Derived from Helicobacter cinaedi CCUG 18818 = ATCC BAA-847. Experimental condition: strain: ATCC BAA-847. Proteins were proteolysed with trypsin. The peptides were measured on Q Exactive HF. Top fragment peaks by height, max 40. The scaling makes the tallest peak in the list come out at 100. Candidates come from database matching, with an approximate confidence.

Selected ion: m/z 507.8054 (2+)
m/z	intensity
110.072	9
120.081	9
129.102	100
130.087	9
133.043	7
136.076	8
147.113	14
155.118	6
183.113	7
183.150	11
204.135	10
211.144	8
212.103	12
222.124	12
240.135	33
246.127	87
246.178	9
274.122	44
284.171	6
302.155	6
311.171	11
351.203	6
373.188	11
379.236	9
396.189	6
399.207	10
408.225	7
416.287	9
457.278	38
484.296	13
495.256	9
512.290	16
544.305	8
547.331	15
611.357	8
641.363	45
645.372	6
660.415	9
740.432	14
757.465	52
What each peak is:
* 129.102 = y(1)-H2O+
* 130.087 = y(1)-NH3+
* 147.113 = y(1)+
* 240.135 = b(2)-H2O+
* 302.155 = int LMG
* 379.236 = y(7)++
* 399.207 = int PLMG
* 416.287 = y(4)+
* 512.290 = int PLMGL
* 547.331 = y(5)+
* 611.357 = int PLMGLV
* 660.415 = y(6)+
* 740.432 = y(7)-NH3+
* 757.465 = y(7)+
Possible peptides:
- EKPLMGLVK [99%]
Monoisotopic mass: 1013.5943 Da
Error: +1.9 ppm
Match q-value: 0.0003
Protein match: Co-chaperonin GroES (groES, A0AAI8QI61)
Location: 33-41
Measured neutral mass: 1013.596 Da